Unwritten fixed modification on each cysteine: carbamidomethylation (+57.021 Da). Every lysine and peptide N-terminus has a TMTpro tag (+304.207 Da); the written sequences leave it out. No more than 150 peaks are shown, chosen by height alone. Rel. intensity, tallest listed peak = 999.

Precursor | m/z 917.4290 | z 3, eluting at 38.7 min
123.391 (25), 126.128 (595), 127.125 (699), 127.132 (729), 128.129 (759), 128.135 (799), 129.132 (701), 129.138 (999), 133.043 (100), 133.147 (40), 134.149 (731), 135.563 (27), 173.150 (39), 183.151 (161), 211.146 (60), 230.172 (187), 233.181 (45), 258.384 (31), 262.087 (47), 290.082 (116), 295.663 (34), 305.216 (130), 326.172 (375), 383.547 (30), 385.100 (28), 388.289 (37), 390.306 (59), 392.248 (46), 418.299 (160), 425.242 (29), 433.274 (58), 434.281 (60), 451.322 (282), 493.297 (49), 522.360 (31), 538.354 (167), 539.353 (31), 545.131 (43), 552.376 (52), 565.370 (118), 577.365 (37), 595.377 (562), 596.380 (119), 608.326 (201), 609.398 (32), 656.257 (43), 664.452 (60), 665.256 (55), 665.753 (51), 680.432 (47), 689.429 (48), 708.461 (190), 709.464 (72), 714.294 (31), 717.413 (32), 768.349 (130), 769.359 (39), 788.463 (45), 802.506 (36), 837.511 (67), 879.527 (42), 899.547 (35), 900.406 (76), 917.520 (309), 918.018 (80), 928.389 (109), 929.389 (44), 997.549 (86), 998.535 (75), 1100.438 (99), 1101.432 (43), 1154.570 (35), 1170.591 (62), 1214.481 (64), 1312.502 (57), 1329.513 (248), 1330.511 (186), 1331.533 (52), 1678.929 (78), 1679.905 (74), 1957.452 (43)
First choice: STDCCGDNDPIDVCEIGSK
Chance of being right: 0.99
Next best: none in contention
Cleavages seen: 13 of 18; Source protein: Inorganic pyrophosphatase 2, mitochondrial (Ppa2, Q91VM9); Species: Mus musculus; Measured neutral mass: 2749.265 Da; Stretches of unproven order: G6-D7, P10-C14
Peak assignments: y1 = 451.322, y2 = 538.354, y3 = 595.377, y4 = 708.461, y5 = 837.511, b1 = 392.248, b2 = 493.297, b3 = 608.326, b4 = 768.349, b5 = 928.389, b7 = 1100.438, b8 = 1214.481, b9 = 1329.513, y3-H2O = 577.365, internal PI-CO = 183.151, internal PI = 211.146, internal CE-CO = 262.087, internal CE = 290.082, internal DPI = 326.172, internal PIDV = 425.242, C(cam) immonium = 133.043, whole tag = 305.216, tag reporter = 126.128, tag reporter = 127.125, tag reporter = 127.132, tag reporter = 128.129, tag reporter = 128.135, tag reporter = 129.132, tag reporter = 129.138, tag reporter = 133.147, tag reporter = 134.149, y2 13C = 539.353, y3 13C = 596.380, y4 13C = 709.464, b4 13C = 769.359, b5 13C = 929.389, b7 13C = 1101.432, b9 13C = 1330.511

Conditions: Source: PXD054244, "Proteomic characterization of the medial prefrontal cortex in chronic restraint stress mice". The analysed material came from Mus musculus. Sample conditions: material: medial prefrontal cortex. The sample was digested using trypsin. Mass spectrometer used: Orbitrap Fusion Lumos.